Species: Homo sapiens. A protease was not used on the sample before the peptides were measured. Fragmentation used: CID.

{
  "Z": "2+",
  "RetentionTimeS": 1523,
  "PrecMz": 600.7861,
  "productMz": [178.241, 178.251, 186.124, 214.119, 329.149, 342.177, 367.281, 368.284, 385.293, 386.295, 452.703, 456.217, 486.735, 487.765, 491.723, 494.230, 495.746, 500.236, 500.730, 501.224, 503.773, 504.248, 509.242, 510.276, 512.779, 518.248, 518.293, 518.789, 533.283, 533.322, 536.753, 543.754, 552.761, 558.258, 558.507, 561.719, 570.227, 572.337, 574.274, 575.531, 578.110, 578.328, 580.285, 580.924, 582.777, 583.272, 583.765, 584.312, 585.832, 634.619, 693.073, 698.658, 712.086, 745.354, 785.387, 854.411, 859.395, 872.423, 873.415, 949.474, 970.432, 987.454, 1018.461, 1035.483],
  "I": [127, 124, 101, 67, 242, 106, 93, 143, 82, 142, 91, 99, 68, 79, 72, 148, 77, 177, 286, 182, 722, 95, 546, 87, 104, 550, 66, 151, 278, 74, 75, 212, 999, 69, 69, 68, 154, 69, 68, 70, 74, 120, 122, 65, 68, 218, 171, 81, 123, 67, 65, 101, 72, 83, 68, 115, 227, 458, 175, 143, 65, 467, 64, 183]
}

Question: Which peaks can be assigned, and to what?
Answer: 329.15 [y2 +YF], 745.35 [y6], 859.40 [y7 +N], 987.45 [y8 +Q], 494.23 [y8++], 214.12 [b2 +NV], 342.18 [b3 +Q], 456.22 [b4 +N], 584.31 [b5 +K], 785.39 [b7 +NS], 872.42 [b8 +S], 1035.48 [b9 +Y], 518.25 [b9++], 970.43 [y8-NH3], 854.41 [b8-H2O], 1018.46 [b9-NH3], 509.24 [b9-H2O++], 186.12 [a2]

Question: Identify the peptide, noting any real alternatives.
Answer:
1. NVQNKNSSYF [99%]

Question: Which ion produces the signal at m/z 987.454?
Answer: The signal at m/z 987.454 is annotated y8: the last 8 residues (QNKNSSYF), charge 1+.

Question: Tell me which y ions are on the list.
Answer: y2, y6, y7 and y8.

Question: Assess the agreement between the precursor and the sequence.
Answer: Computed m/z 600.7858, giving +0.5 ppm error.